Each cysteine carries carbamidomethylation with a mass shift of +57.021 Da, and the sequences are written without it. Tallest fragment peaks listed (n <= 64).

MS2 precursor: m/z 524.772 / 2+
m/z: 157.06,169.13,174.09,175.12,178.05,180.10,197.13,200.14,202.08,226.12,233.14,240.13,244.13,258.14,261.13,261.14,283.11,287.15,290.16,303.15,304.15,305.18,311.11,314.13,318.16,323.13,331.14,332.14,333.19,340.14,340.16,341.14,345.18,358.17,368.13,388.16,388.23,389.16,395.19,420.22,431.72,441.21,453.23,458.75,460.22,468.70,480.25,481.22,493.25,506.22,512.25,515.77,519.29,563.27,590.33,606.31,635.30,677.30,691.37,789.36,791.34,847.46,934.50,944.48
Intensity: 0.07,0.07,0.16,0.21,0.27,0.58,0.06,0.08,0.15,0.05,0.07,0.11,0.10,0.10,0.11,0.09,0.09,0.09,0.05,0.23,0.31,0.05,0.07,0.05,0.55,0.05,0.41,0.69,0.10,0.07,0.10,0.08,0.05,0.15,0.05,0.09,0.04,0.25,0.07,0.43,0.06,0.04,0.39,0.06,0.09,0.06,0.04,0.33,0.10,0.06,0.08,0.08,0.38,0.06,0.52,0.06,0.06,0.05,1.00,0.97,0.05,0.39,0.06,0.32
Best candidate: NSK[Formyl]TAVSASR
Match confidence: highly likely
PTMs: formylation on K3
Bond coverage: 8 of 9
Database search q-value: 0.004
From protein: Double-strand break repair protein MRE11 (MRE11, P49959)
Protein positions: 607-616
Precursor neutral mass: 1047.529 Da
Peak assignments: 174.09 = a2+; 175.12 = y1+; 202.08 = b2+; 240.13 = internal AVS-H2O; 258.14 = internal AVS; 287.15 = y6-NH3++; 333.19 = y3+; 340.16 = b3-H2O+; 341.14 = b3-NH3+; 345.18 = internal SK[Formyl]T; 358.17 = b3+; 420.22 = y4+; 441.21 = b4-H2O+; 458.75 = y9-H2O++; 512.25 = b5-H2O+; 515.77 = parent-H2O++; 519.29 = y5+; 590.33 = y6+; 691.37 = y7+; 847.46 = y8+; 934.50 = y9+

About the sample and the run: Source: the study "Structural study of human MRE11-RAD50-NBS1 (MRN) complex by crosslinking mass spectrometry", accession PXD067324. The material is from Homo sapiens. Recorded for this sample: material: purified recombinant MRN complex with ATM and DNA; strain: Expi293F (expression host); treatment: BS3 crosslinking with 80 bp dsDNA, ATP and ATM; extract: in-gel trypsin digest. The proteins underwent trypsin digestion. Spectra were acquired on Orbitrap Exploris 480. The peak lists were processed by MaxQuant, which moves fragments of known charge to their 1+ m/z.